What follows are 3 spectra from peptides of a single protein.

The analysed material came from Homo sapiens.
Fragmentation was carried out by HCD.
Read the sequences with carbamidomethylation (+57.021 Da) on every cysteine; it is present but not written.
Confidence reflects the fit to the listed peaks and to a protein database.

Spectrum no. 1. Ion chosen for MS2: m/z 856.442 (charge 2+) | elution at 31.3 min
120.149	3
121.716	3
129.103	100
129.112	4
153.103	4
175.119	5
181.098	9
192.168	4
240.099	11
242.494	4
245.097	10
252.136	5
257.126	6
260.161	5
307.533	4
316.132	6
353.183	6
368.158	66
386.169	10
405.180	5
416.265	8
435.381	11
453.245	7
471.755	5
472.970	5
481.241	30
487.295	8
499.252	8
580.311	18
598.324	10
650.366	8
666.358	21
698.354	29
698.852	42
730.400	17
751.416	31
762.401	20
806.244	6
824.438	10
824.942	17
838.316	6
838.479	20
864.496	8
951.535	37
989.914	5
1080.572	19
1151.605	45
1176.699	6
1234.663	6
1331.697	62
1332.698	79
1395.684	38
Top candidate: STKPM(+15.99)AESITYAAVAR 0.99
Peak annotations: y1 = 175.119 | internal PM(+15.99)A = 316.132 | y4 = 416.265 | b9++ = 481.241 | y5 = 487.295 | y6 = 650.366 | y13-CH4SO++ = 666.358 | y13++ = 698.354 | y13++ isotope = 698.852 | y14-CH4SO++ = 730.400 | y7 = 751.416 | y14++ = 762.401 | p-CH4SO++ = 824.438 | p-CH4SO++ isotope = 824.942 | y8 = 864.496 | y9 = 951.535 | y10 = 1080.572 | y11 = 1151.605 | y13-CH4SO = 1331.697 | y13-CH4SO isotope = 1332.698 | y13 = 1395.684

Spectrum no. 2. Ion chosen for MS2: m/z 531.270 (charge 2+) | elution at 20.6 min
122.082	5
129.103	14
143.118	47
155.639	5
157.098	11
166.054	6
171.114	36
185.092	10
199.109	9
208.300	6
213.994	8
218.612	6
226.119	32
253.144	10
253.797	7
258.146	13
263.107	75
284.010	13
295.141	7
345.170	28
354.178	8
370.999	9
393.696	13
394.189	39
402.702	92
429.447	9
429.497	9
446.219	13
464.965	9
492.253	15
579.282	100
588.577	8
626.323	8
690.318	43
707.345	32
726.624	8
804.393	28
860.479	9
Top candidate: AVSPQSTKPM(+15.99) 0.99
Peak annotations: a2 = 143.118 | internal SP-CO = 157.098 | y1 = 166.054 | b2 = 171.114 | internal SP = 185.092 | y2-CH4SO = 199.109 | internal PQ = 226.119 | b3 = 258.146 | y2 = 263.107 | y6-H2O++ = 345.170 | y6++ = 354.178 | y7-H2O++ = 393.696 | y7-NH3++ = 394.189 | y7++ = 402.702 | y8++ = 446.219 | y4 = 492.253 | y5 = 579.282 | y6-NH3 = 690.318 | y6 = 707.345 | y7 = 804.393

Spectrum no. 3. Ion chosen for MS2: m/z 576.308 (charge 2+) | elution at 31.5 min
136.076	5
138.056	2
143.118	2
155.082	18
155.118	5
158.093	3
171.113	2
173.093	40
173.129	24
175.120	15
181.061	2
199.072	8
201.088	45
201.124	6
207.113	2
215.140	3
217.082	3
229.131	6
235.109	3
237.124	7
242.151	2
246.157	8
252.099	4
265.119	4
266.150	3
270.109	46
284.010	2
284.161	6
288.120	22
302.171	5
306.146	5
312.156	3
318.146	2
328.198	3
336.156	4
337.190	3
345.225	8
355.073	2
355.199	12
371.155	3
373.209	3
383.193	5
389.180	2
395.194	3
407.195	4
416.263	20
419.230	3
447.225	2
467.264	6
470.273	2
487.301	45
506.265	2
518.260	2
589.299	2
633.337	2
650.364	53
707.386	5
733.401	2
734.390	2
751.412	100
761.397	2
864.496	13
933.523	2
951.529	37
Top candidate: AESITYAAVAR 0.99
Peak annotations: Imm-Y = 136.076 | internal AV-CO = 143.118 | y1-NH3 = 158.093 | internal AV = 171.113 | a2 = 173.093 | internal SI-CO = 173.129 | y1 = 175.120 | internal ES-H2O = 199.072 | b2 = 201.088 | internal SI = 201.124 | internal YA-CO = 207.113 | internal IT = 215.140 | internal ES = 217.082 | y2-NH3 = 229.131 | internal YA = 235.109 | internal TY-CO = 237.124 | internal AAV = 242.151 | y2 = 246.157 | internal TY = 265.119 | b3-H2O = 270.109 | internal SIT-H2O = 284.161 | b3 = 288.120 | internal SIT = 302.171 | internal YAA = 306.146 | internal TYA-H2O = 318.146 | y3-NH3 = 328.198 | internal TYA = 336.156 | y3 = 345.225 | b4-H2O = 383.193 | internal TYAA = 407.195 | y4 = 416.263 | y9-H2O++ = 467.264 | y5-NH3 = 470.273 | y5 = 487.301 | y6-NH3 = 633.337 | y6 = 650.364 | y7-H2O = 733.401 | y7-NH3 = 734.390 | y7 = 751.412 | y8 = 864.496 | y9-H2O = 933.523 | y9 = 951.529

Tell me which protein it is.
Leukocyte-associated immunoglobulin-like receptor 1 (LAIR1, Q6GTX8).

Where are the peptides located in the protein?
AVSPQSTKPM (266-275), STKPMAESITYAAVAR (271-286), AESITYAAVAR (276-286).

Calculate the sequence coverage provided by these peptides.
The covered part amounts to 21 of 287 residues (7%).